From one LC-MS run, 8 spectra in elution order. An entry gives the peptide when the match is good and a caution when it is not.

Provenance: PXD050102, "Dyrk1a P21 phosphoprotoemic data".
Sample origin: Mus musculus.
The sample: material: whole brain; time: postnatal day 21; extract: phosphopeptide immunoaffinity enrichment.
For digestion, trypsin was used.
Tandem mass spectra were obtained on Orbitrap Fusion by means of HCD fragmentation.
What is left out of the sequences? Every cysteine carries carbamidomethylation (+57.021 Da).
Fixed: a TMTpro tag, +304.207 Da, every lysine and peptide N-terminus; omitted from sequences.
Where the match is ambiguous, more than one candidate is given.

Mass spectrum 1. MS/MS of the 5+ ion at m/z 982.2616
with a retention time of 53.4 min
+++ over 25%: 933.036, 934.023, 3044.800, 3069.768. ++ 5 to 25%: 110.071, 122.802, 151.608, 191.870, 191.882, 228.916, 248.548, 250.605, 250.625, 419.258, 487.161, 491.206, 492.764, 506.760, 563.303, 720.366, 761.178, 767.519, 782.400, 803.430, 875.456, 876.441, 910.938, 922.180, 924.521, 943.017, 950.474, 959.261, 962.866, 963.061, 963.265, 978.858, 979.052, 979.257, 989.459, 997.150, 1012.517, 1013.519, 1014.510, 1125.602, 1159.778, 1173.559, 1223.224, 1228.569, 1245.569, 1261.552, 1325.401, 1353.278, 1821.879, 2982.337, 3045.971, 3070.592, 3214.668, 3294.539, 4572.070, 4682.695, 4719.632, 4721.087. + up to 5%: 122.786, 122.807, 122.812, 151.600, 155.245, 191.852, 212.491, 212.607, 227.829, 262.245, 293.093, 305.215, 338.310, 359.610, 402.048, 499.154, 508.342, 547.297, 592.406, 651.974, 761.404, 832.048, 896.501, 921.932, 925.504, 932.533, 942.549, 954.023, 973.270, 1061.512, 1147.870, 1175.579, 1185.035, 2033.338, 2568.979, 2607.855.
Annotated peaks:
mz,ion
110.071,immonium H
305.215,intact tag
419.258,b1
506.760,b7++
563.303,b8++
720.366,y7
761.404,b5
782.400,y20+++
803.430,y13++
875.456,b6
989.459,y10
1012.517,b7
1013.519,b7 iso1
1125.602,b8
1173.559,y12
1228.569,y31+++
Likeliest peptide: NPGSTNHIPFHEDS[Phospho]PCGSQNSSEHSVIKPSPGDSSGNLSR via the M+2 peak
Conf.: 35%
Runners-up: NPGSTNHIPFHEDSPCGSQNSSEHS[Phospho]VIKPSPGDSSGNLSR via the M+2 peak [15%]; NPGSTNHIPFHEDSPCGSQNSS[Phospho]EHSVIKPSPGDSSGNLSR via the M+2 peak [10%]; NPGSTNHIPFHEDSPCGS[Phospho]QNSSEHSVIKPSPGDSSGNLSR via the M+2 peak [10%]; anything else [30%]
Neutral mass: 4906.272 Da (M+2 peak)

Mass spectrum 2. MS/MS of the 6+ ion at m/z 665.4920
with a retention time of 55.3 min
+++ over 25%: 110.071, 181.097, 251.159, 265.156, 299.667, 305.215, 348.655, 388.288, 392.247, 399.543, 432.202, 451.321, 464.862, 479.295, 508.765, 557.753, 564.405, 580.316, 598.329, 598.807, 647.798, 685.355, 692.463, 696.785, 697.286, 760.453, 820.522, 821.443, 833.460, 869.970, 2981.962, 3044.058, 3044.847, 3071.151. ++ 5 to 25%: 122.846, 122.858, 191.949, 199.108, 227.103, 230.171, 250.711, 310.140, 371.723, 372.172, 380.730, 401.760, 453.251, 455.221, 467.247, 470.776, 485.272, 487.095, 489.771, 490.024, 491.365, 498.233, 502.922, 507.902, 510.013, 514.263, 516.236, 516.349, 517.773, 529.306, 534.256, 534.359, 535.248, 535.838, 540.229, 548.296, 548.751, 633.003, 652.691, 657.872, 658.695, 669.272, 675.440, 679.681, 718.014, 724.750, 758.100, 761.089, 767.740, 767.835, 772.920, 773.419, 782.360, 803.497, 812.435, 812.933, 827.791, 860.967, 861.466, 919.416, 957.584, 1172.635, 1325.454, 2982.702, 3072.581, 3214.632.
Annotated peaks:
mz,ion
110.071,immonium H
181.097,internal-PT-H2O
199.108,internal-PT
227.103,internal-PE
265.156,b2++
299.667,b3-H3PO4++
305.215,intact tag
348.655,b3++
392.247,b1
451.321,y1
467.247,b6-H3PO4++
470.776,y5-NH3++
479.295,y5++
516.236,b6++
516.349,internal-TK-H2O
529.306,b2
534.359,internal-TK
535.838,y6++
540.229,internal-PPTED
557.753,b7-H3PO4++
564.405,y2
580.316,y12+++
598.329,b3-H3PO4
657.872,y8++
669.272,internal-PPTEDE
675.440,y3-NH3
692.463,y3
696.785,b9-H3PO4++
697.286,b9-H3PO4++ iso1
758.100,y14+++
760.453,internal-PETK
772.920,y10++
773.419,y10++ iso1
803.497,y4-NH3
812.435,y11-H2O++
812.933,y11-NH3++
820.522,y4
821.443,y11++
833.460,y16+++
860.967,y12-H2O++
861.466,y12-H2O++ iso1
869.970,y12++
957.584,y5
Likeliest peptide: SHS[Phospho]PTHT[Phospho]PT[Phospho]PETKPPTEDELHQQIK
Conf.: 95%
Runners-up: none
Formula: C146[13C]21H269N38[15N]6O61P3
Theoretical neutral mass: 3986.9039 Da
Intensity explained: 52%
Species: Mus musculus
Neutral mass: 3986.908 Da

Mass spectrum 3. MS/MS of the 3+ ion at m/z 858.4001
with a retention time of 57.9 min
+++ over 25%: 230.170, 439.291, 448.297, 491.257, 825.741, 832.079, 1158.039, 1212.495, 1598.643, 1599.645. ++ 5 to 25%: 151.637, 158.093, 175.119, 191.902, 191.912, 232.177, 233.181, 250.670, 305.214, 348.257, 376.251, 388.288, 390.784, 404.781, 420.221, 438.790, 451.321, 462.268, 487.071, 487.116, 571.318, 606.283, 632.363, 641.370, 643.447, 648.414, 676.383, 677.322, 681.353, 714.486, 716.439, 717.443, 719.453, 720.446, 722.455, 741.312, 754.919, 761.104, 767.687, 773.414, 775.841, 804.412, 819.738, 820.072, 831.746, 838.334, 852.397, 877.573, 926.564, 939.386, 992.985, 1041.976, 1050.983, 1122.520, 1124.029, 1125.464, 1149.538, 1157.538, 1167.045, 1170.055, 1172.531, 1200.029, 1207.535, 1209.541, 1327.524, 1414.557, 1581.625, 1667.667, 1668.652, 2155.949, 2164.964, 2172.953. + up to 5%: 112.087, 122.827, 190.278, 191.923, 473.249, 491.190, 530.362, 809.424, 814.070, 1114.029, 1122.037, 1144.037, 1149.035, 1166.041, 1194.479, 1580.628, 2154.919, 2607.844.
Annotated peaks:
mz,ion
112.087,immonium R-NH3
158.093,y1-NH3
175.119,y1
305.214,intact tag
348.257,a1
376.251,b1
404.781,b2++
420.221,y4
439.291,b3-H3PO4++
473.249,y5-H2O
491.257,y5
571.318,b5-H2O++
606.283,y6
632.363,b7-H3PO4++
677.322,y7
681.353,b7++
852.397,precursor-NH3+++
877.573,b3-H3PO4
1194.479,y11-NH3
1580.628,y15-NH3
1581.625,y15-NH3 iso1
Likeliest peptide: AKS[Phospho]PSSDSWTCADASTGR via the M+1 peak
Conf.: 85%
Runners-up: AKSPSS[Phospho]DSWTCADASTGR via the M+1 peak [5%]; AKSPS[Phospho]SDSWTCADASTGR via the M+1 peak [5%]
Formula: C91[13C]14H169N26[15N]4O40PS
Theoretical neutral mass: 2571.1922 Da
Intensity explained: 29%
Species: Mus musculus
Neutral mass: 2572.178 Da (M+1 peak)

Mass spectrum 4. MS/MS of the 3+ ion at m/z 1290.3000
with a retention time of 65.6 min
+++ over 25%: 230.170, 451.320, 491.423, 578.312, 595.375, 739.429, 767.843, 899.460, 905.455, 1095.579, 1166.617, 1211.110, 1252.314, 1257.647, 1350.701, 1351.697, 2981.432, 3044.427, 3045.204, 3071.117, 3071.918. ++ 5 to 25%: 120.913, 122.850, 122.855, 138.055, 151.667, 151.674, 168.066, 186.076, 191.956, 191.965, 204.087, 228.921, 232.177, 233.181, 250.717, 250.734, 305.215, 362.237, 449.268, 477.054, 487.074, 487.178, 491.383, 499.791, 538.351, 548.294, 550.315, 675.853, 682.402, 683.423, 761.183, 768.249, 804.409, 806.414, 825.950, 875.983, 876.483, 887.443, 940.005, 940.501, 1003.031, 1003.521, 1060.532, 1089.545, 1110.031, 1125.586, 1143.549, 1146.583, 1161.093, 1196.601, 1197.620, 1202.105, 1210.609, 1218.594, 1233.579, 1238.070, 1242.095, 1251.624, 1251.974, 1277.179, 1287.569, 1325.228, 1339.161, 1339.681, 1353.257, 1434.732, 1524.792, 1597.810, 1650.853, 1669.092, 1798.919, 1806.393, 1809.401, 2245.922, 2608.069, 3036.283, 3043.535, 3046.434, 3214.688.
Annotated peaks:
mz,ion
305.215,intact tag
362.237,b1
449.268,b2
451.320,y1
538.351,y2
548.294,y8++
550.315,a3
578.312,b3
595.375,y3
675.853,y11++
682.402,y4
739.429,y5
804.409,b5
825.950,b10++
887.443,b6-H2O
899.460,y6
905.455,b6
940.005,b12++
940.501,b12++ iso1
1003.031,b14-H3PO4++
1060.532,b15-H3PO4++
1089.545,b8
1095.579,y8
1166.617,y9
1210.609,b19-H3PO4++
1211.110,b19-H3PO4++ iso1
1218.594,b9
1350.701,y11
1351.697,y11 iso1
1434.732,y12-NH3
Likeliest peptide: GSEPETPSEKVEGS[Phospho]N[Deamidated]GAATPSAPVCGSGSK via the M+1 peak
Conf.: 85%
Runners-up: anything else [15%]
Formula: C140[13C]21H263N36[15N]6O62PS
Theoretical neutral mass: 3866.8703 Da
Intensity explained: 38%
Species: Mus musculus
Neutral mass: 3867.878 Da (M+1 peak)

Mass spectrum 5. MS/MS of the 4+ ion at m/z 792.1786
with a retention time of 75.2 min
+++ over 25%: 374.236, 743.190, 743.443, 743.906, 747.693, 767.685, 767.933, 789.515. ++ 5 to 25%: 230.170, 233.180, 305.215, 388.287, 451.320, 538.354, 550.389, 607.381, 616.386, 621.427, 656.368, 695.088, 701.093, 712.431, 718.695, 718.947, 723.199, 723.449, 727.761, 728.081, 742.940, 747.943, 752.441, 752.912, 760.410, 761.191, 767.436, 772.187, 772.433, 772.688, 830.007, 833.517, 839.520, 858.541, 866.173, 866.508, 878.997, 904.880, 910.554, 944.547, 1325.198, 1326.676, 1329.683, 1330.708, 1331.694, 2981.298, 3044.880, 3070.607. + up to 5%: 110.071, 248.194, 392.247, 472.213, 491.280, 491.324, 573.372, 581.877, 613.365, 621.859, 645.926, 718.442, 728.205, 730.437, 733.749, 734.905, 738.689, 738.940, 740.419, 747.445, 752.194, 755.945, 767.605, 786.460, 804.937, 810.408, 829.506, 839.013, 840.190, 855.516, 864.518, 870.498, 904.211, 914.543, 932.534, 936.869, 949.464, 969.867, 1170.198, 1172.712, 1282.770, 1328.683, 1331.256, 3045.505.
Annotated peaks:
mz,ion
305.215,intact tag
451.320,y1
472.213,b1
550.389,y2
613.365,b4-H3PO4
621.427,y3
621.859,b6++
645.926,y7-H3PO4++
656.368,b7-H3PO4++
712.431,b5-H3PO4
730.437,y8++
740.419,b9-H3PO4++
767.685,precursor-H3PO4++++
767.933,precursor-H3PO4++++ iso1
789.515,y5
804.937,b10-H3PO4++
810.408,b5
830.007,y11-H3PO4++
858.541,y6-H3PO4
878.997,y11++
Likeliest peptide: S[Phospho]PAAVKS[Phospho]PAEAKS[Phospho]PAAVK
Conf.: 95%
Runners-up: none
Formula: C107[13C]28H232N25[15N]8O45P3
Theoretical neutral mass: 3164.6795 Da
Intensity explained: 23%
Species: Mus musculus
Neutral mass: 3164.685 Da

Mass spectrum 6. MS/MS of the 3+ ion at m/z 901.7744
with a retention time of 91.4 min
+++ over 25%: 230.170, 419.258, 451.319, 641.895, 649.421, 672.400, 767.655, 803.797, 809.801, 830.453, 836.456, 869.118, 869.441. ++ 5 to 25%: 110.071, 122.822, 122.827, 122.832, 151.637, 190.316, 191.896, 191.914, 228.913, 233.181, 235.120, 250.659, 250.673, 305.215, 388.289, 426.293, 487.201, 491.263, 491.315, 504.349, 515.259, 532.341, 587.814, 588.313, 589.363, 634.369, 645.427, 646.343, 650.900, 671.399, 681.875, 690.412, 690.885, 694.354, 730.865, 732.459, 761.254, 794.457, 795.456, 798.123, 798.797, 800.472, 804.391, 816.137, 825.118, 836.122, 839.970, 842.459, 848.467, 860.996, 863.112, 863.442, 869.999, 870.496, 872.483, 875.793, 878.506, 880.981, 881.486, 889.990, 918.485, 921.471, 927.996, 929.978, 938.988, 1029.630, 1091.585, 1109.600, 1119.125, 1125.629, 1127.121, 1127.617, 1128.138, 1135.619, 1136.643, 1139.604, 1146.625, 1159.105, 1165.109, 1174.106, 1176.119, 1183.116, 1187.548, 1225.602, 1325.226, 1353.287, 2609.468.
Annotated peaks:
mz,ion
305.215,intact tag
419.258,b1
451.319,y1
504.349,a2
532.341,b2
589.363,b3
641.895,y9-H3PO4++
649.421,y3
672.400,b4-H3PO4
681.875,y9-H2O++
690.885,y9++
732.459,y4-H3PO4
869.118,precursor-H3PO4+++
870.496,b6-H3PO4
918.485,y14-H3PO4++
1029.630,y7-H3PO4
1109.600,y7-H2O
Likeliest peptide: NLGT[Phospho]PTSST[Phospho]PRPSIT[Phospho]PTK
Conf.: 55%
Runners-up: NLGT[Phospho]PTS[Phospho]STPRPSIT[Phospho]PTK [10%]; NLGTPTS[Phospho]ST[Phospho]PRPSIT[Phospho]PTK [10%]; NLGTPT[Phospho]SST[Phospho]PRPSIT[Phospho]PTK [5%]; anything else [20%]
Neutral mass: 2702.301 Da

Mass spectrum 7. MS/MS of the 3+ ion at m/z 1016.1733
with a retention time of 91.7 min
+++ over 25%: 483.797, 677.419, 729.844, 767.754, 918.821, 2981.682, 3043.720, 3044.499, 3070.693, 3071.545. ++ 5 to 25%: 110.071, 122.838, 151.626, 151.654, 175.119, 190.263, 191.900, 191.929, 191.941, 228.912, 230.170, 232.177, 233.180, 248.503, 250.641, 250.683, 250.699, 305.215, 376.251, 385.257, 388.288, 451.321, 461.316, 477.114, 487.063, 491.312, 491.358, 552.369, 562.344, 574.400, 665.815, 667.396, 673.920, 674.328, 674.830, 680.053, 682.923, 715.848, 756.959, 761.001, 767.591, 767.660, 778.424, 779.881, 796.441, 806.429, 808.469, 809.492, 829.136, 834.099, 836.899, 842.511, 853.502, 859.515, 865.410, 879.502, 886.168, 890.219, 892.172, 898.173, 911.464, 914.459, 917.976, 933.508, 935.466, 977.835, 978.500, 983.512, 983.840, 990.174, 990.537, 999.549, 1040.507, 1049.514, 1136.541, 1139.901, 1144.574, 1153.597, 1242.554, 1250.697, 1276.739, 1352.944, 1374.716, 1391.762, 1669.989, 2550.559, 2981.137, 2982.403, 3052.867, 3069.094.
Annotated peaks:
mz,ion
110.071,immonium H
175.119,y1
305.215,intact tag
376.251,b1
385.257,y3
665.815,b10++
729.844,b11++
778.424,a5
806.429,b5
808.469,y8-H3PO4
836.899,b13++
865.410,b14++
879.502,y9-H3PO4
935.466,b6
983.512,precursor-H3PO4+++
983.840,precursor-H3PO4+++ iso1
1049.514,b7
1136.541,b8
1276.739,y13-H3PO4
1374.716,y13
1391.762,y14-H3PO4
Likeliest peptide: AATEEENSHGQVN[Deamidated]GILNAPS[Phospho]LGSPIR
Conf.: 90%
Runners-up: none
Formula: C119[13C]7H206N35[15N]2O48P
Theoretical neutral mass: 3045.4729 Da
Intensity explained: 20%
Species: Mus musculus
Neutral mass: 3045.498 Da

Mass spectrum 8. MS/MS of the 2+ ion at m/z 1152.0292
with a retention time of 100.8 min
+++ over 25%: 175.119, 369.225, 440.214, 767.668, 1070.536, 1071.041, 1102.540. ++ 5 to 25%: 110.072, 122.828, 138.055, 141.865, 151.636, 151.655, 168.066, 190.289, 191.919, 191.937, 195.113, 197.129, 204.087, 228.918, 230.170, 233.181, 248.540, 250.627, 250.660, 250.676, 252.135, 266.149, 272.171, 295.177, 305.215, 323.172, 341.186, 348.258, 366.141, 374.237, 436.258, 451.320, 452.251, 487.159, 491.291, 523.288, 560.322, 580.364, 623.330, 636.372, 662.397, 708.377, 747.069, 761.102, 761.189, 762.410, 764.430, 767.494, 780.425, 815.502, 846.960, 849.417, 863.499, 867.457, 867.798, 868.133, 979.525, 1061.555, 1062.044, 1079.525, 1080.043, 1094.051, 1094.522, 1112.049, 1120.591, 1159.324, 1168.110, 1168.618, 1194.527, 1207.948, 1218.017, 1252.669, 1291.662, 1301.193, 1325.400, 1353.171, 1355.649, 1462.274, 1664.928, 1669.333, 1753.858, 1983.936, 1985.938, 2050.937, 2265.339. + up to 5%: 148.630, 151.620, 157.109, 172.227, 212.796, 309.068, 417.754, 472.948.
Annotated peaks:
mz,ion
157.109,y1-H2O
175.119,y1
272.171,y2
305.215,intact tag
369.225,y3
436.258,b1
523.288,b2
623.330,y6-H3PO4
636.372,b3
764.430,b4
849.417,y8-H3PO4
863.499,b5
1102.540,precursor-H3PO4++
1291.662,b9-CH4SO
1355.649,b9
Likeliest peptide: MSLQVM[Oxidation]DTEPEGQS[Phospho]PPR via the M+1 peak
Conf.: 99%
Runners-up: none
Formula: C86[13C]7H154N23[15N]2O36PS2
Theoretical neutral mass: 2301.0343 Da
Intensity explained: 24%
Species: Mus musculus
Neutral mass: 2302.044 Da (M+1 peak)